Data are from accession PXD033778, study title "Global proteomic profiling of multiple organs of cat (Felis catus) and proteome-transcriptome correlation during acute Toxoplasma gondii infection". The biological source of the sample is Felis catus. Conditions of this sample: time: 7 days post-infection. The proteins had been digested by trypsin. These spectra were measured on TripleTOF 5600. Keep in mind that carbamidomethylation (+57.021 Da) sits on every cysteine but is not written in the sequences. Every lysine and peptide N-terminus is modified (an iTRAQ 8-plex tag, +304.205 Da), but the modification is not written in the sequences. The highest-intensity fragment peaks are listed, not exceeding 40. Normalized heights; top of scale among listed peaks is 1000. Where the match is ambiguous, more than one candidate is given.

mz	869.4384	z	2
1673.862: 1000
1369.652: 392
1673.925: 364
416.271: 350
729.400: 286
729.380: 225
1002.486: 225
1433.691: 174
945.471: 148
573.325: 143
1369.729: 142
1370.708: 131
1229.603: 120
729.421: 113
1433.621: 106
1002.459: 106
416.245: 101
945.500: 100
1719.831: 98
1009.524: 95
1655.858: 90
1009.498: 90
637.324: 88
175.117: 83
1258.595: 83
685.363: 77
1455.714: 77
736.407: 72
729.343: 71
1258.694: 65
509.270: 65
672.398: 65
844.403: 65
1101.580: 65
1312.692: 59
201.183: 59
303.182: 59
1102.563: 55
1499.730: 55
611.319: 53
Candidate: GM(+15.99)QVGTDTPDIQR
Confidence in the match: 0.99
Modifications: oxidation on M2 | Theoretical neutral mass: 1736.8670 Da | Precursor mass error: -2.7 ppm | Intensity explained: 27% | Bonds covered: 8 of 12 | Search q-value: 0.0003 | Protein: SH3 domain-containing protein (NEBL, A0ABI7Y4Q7) | Residues: 496-508
Ion assignments:
mz,ion
175.117,y1
303.182,y2
729.380,y6
844.403,y7
945.471,y8
1002.486,y9
1229.603,y11
509.270,b2
637.324,b3
736.407,b4
1009.498,b7
611.319,y5-NH3
672.398,b4-CH4SO
729.421,b5-CH4SO
945.500,b7-CH4SO